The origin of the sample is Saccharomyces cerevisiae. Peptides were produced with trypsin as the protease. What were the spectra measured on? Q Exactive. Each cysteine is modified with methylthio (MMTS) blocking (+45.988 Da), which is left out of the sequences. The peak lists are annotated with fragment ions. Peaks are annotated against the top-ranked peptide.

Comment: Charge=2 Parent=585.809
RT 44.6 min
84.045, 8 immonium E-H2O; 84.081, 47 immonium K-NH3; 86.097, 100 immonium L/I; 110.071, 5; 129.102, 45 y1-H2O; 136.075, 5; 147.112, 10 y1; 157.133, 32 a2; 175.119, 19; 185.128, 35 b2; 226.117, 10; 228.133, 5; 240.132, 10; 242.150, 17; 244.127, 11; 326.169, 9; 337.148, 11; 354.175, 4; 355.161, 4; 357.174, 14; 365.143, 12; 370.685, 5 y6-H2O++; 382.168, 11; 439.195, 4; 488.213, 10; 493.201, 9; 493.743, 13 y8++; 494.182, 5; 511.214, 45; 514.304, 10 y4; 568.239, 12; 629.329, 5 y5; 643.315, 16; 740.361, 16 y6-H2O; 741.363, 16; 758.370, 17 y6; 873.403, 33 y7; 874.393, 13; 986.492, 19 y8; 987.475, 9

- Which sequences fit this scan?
  LALDEDNRPK, 99%

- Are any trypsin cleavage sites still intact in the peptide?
  There are none.

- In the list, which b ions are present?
  b2.